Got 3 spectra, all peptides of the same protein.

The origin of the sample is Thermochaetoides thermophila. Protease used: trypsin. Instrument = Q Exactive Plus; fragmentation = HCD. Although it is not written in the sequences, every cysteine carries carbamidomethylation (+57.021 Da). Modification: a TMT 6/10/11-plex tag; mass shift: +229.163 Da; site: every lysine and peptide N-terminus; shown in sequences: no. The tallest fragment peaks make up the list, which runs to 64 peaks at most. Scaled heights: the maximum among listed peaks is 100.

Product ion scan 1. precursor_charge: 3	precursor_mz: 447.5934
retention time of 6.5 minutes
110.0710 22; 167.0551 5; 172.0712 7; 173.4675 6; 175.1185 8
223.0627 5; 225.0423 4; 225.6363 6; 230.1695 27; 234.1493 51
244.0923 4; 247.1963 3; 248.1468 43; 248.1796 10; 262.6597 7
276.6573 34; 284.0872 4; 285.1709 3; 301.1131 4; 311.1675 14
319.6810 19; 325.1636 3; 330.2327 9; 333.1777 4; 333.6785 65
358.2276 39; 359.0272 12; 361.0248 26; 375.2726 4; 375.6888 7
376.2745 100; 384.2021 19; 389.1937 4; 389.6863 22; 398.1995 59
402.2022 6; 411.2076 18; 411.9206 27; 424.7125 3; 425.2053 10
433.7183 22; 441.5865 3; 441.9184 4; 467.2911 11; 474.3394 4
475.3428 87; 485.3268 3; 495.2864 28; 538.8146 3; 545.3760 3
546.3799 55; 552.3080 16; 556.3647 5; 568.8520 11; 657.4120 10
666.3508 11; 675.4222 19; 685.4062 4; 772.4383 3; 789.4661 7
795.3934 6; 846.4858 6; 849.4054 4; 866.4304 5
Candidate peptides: {"QHGNEAVK": "very strong"}
Annotation:
ion	m/z
y1	376.2745
y2	475.3428
b4(2+)	333.6785
b5(2+)	398.1995
y3	546.3799
b2(2+)	248.1468
b1	358.2276
b3(2+)	276.6573
b2	495.2864
cleaved tag	230.1695
b6(2+)	433.7183
Imm-H	110.0710
b5-NH3(2+)	389.6863
y4	675.4222
b3	552.3080
a2	467.2911
b4	666.3508
y4-H2O	657.4120
b6-NH3(2+)	425.2053
a1	330.2327
y5	789.4661
int. GN	172.0712
b5	795.3934
y6	846.4858
b6	866.4304
precursor-NH3(3+)	441.9184
b6-NH3	849.4054
b5-H2O(2+)	389.1937
int. GNE	301.1131
int. NE	244.0923
b4-NH3(2+)	325.1636
y5-NH3	772.4383
b6-H2O(2+)	424.7125
precursor-H2O(3+)	441.5865

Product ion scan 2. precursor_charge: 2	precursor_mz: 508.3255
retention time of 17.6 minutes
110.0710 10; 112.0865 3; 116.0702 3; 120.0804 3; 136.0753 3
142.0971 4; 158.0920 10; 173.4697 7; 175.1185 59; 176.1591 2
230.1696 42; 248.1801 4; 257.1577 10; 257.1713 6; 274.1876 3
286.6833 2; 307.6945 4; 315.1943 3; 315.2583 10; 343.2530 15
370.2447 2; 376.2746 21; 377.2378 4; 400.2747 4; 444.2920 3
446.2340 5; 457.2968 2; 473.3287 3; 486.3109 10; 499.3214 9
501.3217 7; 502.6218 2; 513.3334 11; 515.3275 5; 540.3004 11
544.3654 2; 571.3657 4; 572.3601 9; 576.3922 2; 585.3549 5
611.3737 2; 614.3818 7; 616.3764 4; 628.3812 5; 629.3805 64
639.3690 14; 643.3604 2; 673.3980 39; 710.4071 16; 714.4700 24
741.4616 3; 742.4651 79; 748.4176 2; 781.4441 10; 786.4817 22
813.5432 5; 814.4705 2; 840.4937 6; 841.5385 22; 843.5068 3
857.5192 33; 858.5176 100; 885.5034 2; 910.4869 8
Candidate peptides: {"LGTAGLVR": "very strong"}
Annotation:
ion	m/z
b6	742.4651
b5	629.3805
y1	175.1185
cleaved tag	230.1696
y7	673.3980
a6	714.4700
b7	841.5385
b1	343.2530
y2-NH3	257.1577
y1-NH3	158.0920
a1	315.2583
precursor-H2O(2+)	499.3214
b4	572.3601
b3	501.3217
y5	515.3275
a7	813.5432
y6	616.3764
b2	400.2747
a3	473.3287
y4	444.2920
y2	274.1876
Imm-R-NH3	112.0865
a4	544.3654
b5-H2O	611.3737
y3-NH3	370.2447

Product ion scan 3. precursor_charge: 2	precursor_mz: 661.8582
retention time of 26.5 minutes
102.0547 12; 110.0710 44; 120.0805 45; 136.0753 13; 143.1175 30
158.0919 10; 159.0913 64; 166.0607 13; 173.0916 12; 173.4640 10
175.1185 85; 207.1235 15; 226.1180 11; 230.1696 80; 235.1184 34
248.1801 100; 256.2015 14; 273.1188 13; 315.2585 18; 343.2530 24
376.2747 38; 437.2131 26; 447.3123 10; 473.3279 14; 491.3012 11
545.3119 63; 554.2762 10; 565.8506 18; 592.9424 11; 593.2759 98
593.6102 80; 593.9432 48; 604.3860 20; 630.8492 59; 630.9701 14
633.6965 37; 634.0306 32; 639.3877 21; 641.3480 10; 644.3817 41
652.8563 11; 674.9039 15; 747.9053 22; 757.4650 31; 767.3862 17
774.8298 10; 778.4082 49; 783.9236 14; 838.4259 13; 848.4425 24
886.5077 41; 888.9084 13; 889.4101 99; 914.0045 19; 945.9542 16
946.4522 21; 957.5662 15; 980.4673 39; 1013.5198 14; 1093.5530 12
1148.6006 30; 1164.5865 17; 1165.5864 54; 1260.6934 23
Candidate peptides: {"ISDVIEFDR": "very strong"}
Annotation:
ion	m/z
y1	175.1185
cleaved tag	230.1696
b3	545.3119
y6	778.4082
Imm-F	120.0805
b4	644.3817
b6	886.5077
y8	980.4673
b5	757.4650
b8	1148.6006
y3	437.2131
b1	343.2530
a1	315.2585
y2-NH3	273.1188
Imm-E	102.0547
precursor-H2O(2+)	652.8563
y1-NH3	158.0919

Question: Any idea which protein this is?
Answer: T-complex protein 1 subunit epsilon (CTHT_0044220, G0S918, Chaetomium thermophilum).

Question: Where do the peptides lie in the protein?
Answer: QHGNEAVK (34-41), ISDVIEFDR (157-165), LGTAGLVR (359-366).

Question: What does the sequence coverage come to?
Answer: They cover 5% of the protein, 25 of its 551 residues.